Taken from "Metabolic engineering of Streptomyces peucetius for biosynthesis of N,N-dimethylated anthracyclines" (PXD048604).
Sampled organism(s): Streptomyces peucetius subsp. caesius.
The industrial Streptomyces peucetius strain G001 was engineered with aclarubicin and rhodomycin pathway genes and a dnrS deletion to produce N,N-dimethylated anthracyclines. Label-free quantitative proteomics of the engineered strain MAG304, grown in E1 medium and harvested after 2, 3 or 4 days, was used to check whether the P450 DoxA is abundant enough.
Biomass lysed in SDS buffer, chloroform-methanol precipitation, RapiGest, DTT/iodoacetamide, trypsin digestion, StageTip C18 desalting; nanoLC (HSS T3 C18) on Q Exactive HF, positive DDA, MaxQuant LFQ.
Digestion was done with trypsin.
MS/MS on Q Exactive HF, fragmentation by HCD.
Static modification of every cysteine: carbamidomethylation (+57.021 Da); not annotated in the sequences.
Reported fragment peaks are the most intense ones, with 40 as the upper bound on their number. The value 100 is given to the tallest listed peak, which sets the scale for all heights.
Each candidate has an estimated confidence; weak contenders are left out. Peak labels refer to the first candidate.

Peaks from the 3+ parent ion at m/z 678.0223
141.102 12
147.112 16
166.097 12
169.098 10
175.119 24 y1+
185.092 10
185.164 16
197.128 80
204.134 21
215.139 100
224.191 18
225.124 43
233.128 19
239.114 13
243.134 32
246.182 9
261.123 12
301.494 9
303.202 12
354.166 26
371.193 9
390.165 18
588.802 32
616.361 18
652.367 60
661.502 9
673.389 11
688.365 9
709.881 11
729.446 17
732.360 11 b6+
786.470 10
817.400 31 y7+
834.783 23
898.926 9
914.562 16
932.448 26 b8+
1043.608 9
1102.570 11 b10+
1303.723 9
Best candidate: RGEELFAEVALPETVTDR 90%
Modified residues: none
Molecular formula: C88H142N24O31
Theoretical neutral mass: 2031.0273 Da
Precursor error: +8.7 ppm
Bonds covered: 5 of 17
Order not fixed by the main ion series: R1-F6, A7-E8, V9-A10, P12-D17